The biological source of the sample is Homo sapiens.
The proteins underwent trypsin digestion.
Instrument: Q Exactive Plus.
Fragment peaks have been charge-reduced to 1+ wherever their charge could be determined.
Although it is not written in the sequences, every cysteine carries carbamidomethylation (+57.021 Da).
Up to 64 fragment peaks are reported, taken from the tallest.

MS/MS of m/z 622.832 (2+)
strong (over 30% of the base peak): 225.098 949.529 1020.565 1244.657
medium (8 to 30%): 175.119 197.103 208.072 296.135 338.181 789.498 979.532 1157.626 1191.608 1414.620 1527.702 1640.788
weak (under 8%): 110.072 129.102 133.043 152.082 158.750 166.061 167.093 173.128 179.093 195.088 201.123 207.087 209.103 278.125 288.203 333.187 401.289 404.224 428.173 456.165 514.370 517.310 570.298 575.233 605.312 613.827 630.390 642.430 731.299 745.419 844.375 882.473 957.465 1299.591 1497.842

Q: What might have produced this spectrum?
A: SHACFQIILR, 99%

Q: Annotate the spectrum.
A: 175.12 -> y1 | 288.20 -> y2 | 401.29 -> y3 | 514.37 -> y4 | 642.43 -> y5 | 789.50 -> y6 | 949.53 -> y7 | 1020.57 -> y8 | 1157.63 -> y9 | 225.10 -> b2 | 296.14 -> b3 | 456.17 -> b4 | 731.30 -> b6 | 844.38 -> b7 | 957.47 -> b8 | 207.09 -> b2-H2O | 278.13 -> b3-H2O | 197.10 -> a2 | 428.17 -> a4 | 613.83 -> precursor-H2O++ | 1244.66 -> precursor | 209.10 -> internal-HA | 110.07 -> immonium H | 133.04 -> immonium C(cam)